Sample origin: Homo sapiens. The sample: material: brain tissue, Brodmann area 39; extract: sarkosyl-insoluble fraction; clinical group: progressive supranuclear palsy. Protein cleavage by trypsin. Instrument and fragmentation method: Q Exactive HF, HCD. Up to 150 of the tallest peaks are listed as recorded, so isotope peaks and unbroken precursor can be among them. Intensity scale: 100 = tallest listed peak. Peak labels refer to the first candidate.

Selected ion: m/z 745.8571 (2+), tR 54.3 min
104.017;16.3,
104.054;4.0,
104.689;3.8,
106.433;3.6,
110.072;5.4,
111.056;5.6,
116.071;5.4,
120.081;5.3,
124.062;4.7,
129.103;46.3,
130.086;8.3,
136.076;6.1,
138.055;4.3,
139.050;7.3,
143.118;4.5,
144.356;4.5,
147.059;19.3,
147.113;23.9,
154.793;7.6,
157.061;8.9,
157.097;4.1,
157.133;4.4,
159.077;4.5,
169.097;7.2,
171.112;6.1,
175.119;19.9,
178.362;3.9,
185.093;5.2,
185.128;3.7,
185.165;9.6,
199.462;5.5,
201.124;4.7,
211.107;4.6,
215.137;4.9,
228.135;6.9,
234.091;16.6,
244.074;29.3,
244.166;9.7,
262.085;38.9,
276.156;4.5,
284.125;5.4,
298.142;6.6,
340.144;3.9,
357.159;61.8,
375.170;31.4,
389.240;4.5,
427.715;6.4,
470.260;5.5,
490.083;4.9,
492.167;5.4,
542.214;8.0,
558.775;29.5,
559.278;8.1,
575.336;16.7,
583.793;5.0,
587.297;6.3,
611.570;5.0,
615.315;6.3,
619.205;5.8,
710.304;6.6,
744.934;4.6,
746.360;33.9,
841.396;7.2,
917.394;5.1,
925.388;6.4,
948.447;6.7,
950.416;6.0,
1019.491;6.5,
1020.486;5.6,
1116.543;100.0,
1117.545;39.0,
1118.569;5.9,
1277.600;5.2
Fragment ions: 147.113: y1, 276.156: y2, 389.240: y3, 575.336: y5, 948.447: y8, 1019.491: y9, 1116.543: y10, 558.775: y10++, 615.315: y11++, 262.085: b2, 375.170: b3, 129.103: y1-H2O, 130.086: y1-NH3, 244.074: b2-H2O, 357.159: b3-H2O, 147.059: a1, 234.091: a2, 169.097: int PA, 201.124: int SL, 298.142: int PAE, 559.278: y10++ iso1, 1020.486: y9 iso1, 1117.545: y10 iso1
Leading candidate: C(pam)SLPAEEDSVLEK (prob. 0.99)
Modifications: propionamide on C1
Formula: C62H103N15O25S
Theoretical neutral mass: 1489.6970 Da
Mass error: +1.8 ppm
Share of listed intensity explained: 61%
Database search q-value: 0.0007
Protein: Microtubule-associated protein 4 (MAP4, P27816)
Stretches of unproven order: C1-S2, E6-D8, S9-V10